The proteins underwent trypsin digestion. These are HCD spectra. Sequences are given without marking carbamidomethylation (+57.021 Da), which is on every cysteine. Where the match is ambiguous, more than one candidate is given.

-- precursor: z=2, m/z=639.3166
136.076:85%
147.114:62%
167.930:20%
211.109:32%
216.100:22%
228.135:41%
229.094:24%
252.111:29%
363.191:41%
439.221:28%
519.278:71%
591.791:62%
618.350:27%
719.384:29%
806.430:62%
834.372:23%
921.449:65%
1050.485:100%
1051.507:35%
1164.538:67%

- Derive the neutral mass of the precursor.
  Mass (neutral) 1276.619 Da, computed as (m/z − 1.00728) × 2.

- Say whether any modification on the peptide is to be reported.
  No, nothing to report.

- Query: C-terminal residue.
  K (lysine).

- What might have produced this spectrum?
  INEDSTVGVTDK
Assignment confidence: 99%

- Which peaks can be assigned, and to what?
  y1 at 147.114, b2-NH3 at 211.109, b2 at 228.135, y3 at 363.191, y5 at 519.278, y6 at 618.350, y7 at 719.384, y8 at 806.430, y9 at 921.449, y10 at 1050.485, y11 at 1164.538

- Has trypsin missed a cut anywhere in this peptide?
  Count: 0.

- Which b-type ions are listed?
  b2.

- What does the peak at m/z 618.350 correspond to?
  What appears at m/z 618.350 is y6, namely the last 6 residues (VGVTDK), charge 1+.

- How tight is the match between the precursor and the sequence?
  theoretical_mz=639.3146; error=+3.1 ppm.